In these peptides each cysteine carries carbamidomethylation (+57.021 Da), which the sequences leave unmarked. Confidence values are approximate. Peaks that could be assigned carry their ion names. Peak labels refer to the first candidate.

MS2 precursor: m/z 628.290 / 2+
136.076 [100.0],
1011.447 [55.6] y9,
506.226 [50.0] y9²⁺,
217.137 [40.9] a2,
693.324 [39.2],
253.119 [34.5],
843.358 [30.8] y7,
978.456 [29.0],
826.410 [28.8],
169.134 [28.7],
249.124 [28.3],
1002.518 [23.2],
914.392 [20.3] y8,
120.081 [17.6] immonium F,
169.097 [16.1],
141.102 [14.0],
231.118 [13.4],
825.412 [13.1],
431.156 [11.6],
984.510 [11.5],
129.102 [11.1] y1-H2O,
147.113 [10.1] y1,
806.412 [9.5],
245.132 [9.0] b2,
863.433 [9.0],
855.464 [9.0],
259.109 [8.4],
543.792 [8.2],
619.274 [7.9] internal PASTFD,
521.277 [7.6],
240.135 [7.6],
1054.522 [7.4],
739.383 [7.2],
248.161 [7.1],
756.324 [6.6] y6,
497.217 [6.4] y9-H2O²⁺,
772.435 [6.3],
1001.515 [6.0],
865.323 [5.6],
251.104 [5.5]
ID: IMPASTFDMDK - near certain, 99%
Explained intensity: 35%
Cleavages seen: 5 of 10
Source protein: Carnosine N-methyltransferase (Carnmt1, Q80UY1)
Measured neutral mass: 1254.565 Da

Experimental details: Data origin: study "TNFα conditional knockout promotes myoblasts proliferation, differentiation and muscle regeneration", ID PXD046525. The specimen is from Mus musculus. The sample: material: primary myoblasts; genotype: floxed control (Tnf flox); time: 2 days differentiation; extract: cytoplasmic protein fraction. Enzyme: trypsin. Run on Orbitrap Exploris 480, fragmented with HCD.